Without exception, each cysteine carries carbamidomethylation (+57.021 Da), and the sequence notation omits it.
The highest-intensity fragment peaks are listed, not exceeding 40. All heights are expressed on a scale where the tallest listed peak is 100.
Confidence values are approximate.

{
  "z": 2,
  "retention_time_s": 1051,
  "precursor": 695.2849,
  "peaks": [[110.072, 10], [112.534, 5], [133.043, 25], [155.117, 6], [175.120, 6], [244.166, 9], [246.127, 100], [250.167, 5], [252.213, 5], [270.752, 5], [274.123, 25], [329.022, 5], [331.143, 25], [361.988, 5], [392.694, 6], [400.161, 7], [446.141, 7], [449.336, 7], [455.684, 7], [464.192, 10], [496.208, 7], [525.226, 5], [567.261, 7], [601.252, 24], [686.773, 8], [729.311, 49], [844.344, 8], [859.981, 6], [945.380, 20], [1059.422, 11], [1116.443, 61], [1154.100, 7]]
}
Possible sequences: {"CLGNTDGAHCER": 0.99}
Modified residues: only the fixed ones
Monoisotopic mass: 1388.5561 Da
Mass error: -0.6 ppm
Matched intensity: 77%
Residues the ladder does not order: C1-L2, G7-A8, C10-E11
Matched peaks: {"175.120": "y1", "464.192": "y3", "601.252": "y4", "729.311": "y6", "844.344": "y7", "945.380": "y8", "1059.422": "y9", "1116.443": "y10", "274.123": "b2", "331.143": "b3", "133.043": "a1", "246.127": "a2", "686.773": "parent-NH3(2+)", "110.072": "imm. H"}

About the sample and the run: Sampled organism(s): Homo sapiens. Experimental condition: strain: SKOV3; material: exosomes from cell culture; health: epithelial ovarian cancer; method: Q Exactive LC-MS/MS. The sample was digested using trypsin. Fragmentation | HCD.